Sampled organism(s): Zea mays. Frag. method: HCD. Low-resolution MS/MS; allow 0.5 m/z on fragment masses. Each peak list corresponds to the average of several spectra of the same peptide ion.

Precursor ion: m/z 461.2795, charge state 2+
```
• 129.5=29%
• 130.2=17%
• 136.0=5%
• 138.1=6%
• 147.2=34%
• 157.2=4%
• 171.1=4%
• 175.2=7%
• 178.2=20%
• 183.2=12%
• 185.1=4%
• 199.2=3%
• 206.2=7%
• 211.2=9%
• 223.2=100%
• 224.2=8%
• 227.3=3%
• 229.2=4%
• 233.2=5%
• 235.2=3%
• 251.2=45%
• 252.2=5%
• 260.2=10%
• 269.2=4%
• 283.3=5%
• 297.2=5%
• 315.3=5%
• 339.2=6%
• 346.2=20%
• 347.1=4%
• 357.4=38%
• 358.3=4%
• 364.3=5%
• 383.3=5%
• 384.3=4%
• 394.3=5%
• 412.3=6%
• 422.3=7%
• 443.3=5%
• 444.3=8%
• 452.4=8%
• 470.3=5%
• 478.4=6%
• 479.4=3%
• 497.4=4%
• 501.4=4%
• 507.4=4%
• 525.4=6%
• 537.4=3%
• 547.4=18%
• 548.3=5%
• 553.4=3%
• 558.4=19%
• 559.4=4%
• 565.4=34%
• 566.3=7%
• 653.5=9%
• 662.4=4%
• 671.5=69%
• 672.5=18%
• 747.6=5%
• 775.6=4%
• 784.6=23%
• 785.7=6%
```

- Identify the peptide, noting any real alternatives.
  1) HILGGSPLK [99%]

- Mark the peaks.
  {"y1-17": 130.2, "y1": 147.2, "b4^2": 211.2, "a2": 223.2, "b2-18": 233.2, "b2": 251.2, "y2": 260.2, "b3-18": 346.2, "y3": 357.4, "y3 isotope": 358.3, "b3": 364.3, "y4": 444.3, "precursor-18^2": 452.4, "b5": 478.4, "y5": 501.4, "a6": 537.4, "b6-18": 547.4, "b6-18 isotope": 548.3, "y6": 558.4, "y6 isotope": 559.4, "b6": 565.4, "b6 isotope": 566.3, "y7-18": 653.5, "b7": 662.4, "y7": 671.5, "y7 isotope": 672.5, "b8": 775.6, "y8": 784.6, "y8 isotope": 785.7}

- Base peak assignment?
  m/z 223.2 is identified as a2, representing the first 2 residues (HI), charge 1+, minus CO.

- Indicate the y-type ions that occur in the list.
  y1, y2, y3, y4, y5, y6, y7 and y8.

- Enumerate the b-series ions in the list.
  b2, b3, b4, b5, b6, b7 and b8.

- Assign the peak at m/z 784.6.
  m/z 784.6 = y8; the last 8 residues (ILGGSPLK), charge 1+.